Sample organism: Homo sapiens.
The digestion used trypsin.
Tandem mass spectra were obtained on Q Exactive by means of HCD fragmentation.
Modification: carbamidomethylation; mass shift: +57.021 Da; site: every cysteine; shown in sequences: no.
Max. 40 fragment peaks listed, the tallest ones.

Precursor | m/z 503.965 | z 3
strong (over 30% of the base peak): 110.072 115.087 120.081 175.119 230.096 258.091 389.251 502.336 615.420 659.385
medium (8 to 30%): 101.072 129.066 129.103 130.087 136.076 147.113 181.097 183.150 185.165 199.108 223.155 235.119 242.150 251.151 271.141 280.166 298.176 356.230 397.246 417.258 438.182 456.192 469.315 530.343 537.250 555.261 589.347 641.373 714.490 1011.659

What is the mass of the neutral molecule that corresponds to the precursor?
Evaluating 3 × (m/z − 1.00728) gives 1508.873 Da.

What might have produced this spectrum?
AGIPCPTVVLLK[GG]K, probability 0.99

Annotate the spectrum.
147.113  y1
389.251  y2
502.336  y3
615.420  y4
714.490  y5
1011.659  y8
129.066  b2
242.150  b3
129.103  y1-H2O
130.087  y1-NH3
101.072  a2
280.166  PTV-H2O internal
298.176  PTV internal
397.246  PTVV internal
456.192  PCPT internal
469.315  LLK[GG] internal
555.261  PCPTV internal

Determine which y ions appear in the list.
y1, y2, y3, y4, y5 and y8.

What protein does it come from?
Serine/threonine-protein kinase RIO3 (RIOK3, O14730), residues 342 to 354.

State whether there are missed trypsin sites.
None present.